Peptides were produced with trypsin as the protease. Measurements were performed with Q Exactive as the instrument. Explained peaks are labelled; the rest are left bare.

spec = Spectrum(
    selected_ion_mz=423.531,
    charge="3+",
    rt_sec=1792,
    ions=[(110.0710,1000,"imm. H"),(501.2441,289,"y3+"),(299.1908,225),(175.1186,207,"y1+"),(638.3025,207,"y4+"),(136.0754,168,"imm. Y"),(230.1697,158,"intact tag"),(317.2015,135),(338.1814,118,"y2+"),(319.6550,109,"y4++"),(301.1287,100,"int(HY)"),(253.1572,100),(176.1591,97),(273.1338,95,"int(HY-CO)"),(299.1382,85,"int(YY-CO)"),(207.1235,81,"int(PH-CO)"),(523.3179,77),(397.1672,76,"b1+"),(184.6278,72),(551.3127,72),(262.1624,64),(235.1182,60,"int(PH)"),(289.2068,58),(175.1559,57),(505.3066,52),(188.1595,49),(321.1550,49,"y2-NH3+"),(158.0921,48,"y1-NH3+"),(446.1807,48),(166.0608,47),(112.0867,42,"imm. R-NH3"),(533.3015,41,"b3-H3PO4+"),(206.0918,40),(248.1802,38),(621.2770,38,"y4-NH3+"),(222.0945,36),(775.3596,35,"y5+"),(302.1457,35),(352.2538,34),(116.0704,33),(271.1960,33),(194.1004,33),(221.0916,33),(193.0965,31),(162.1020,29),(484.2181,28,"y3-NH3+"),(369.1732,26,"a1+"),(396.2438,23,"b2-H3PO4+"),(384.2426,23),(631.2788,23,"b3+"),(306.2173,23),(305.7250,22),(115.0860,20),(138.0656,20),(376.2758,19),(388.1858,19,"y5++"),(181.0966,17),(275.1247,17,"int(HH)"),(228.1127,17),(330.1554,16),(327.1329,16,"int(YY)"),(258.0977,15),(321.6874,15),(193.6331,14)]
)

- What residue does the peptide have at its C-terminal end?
  Arginine, R.

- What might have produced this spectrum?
  (+229.16)-S(+79.97)PHHYYR
How sure: 0.99

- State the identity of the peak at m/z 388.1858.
  At m/z 388.1858: y5++, corresponding to the last 5 residues (HHYYR), charge 2+.

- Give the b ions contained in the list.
  b1 and b3.

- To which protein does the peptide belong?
  Actin-binding LIM protein 3 (ABLIM3, O94929), residues 394 to 400.

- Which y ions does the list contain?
  y1, y2, y3, y4 and y5.